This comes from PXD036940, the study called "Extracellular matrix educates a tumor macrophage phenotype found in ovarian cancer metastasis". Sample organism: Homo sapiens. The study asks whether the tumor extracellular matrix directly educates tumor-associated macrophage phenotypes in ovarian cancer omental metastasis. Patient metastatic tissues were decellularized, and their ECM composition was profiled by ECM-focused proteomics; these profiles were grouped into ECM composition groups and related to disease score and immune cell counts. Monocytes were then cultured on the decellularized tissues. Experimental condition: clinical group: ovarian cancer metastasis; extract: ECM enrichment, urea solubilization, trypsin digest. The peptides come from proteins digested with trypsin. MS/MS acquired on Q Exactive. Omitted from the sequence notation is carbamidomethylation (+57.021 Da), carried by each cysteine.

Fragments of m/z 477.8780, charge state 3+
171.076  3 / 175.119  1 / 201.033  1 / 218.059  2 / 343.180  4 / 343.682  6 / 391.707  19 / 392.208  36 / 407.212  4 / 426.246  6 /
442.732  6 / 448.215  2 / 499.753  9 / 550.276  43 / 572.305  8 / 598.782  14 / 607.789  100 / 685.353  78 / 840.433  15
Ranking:
#1 GCDTNAACRPGPR (0.99)
PTMs: only the fixed ones | Molecular formula: C54H90N22O20S2 | Monoisotopic mass: 1430.6143 Da | Mass error: -1.5 ppm | Explained intensity: 52% | Bonds covered: 7 of 12 | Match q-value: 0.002 | Precursor neutral mass: 1430.612 Da
Assigned peaks: 175.119 = y1, 218.059 = b2, 407.212 = y7^2+, 426.246 = y4, 442.732 = y8^2+, 499.753 = y9^2+, 550.276 = y10^2+, 598.782 = y11-H2O^2+, 607.789 = y11^2+